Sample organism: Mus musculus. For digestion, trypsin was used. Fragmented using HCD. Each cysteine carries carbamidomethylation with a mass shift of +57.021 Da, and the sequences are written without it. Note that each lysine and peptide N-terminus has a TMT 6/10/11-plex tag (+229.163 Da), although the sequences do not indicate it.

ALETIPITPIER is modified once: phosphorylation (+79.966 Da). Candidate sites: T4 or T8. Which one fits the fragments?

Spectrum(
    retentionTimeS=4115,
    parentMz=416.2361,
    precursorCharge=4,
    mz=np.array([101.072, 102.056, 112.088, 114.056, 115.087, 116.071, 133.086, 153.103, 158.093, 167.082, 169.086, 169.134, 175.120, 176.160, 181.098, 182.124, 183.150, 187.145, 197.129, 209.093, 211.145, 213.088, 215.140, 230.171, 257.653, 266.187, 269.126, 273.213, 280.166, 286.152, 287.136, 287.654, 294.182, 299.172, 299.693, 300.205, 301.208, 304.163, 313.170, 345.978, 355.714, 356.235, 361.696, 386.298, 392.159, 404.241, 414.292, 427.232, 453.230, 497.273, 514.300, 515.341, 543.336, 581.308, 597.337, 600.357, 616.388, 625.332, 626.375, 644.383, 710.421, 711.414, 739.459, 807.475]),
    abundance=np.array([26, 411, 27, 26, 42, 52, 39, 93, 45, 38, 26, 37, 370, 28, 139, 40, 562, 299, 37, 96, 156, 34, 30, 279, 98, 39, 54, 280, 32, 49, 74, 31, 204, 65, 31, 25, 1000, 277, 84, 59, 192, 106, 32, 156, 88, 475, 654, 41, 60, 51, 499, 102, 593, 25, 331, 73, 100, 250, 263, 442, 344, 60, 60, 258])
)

T8 is the site: ALETIPIT(ph)PIER. The observation of y7²⁺ at 453.230 and b4 at 644.383 is consistent with T8 and inconsistent with T4.

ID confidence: near certain, 99%
Identified fragments:
102.056 immonium E
112.088 immonium R-NH3
158.093 y1-NH3
175.120 y1
183.150 internal-IP-CO
187.145 internal-TI-CO
197.129 internal-TI-H2O
211.145 internal-IP
215.140 internal-TI
230.171 cleaved tag
257.653 y4²⁺
273.213 a1
286.152 y2-H2O
287.136 y2-NH3
299.172 y5-H3PO4²⁺
301.208 b1
304.163 y2
355.714 y6-H3PO4²⁺
386.298 a2
392.159 internal-PIT(ph)
404.241 y7-H3PO4²⁺
414.292 b2
453.230 y7²⁺
497.273 y4-NH3
514.300 y4
515.341 a3
543.336 b3
597.337 y5-H3PO4
616.388 a4
626.375 b4-H2O
644.383 b4
710.421 y6-H3PO4
739.459 b5-H2O
807.475 y7-H3PO4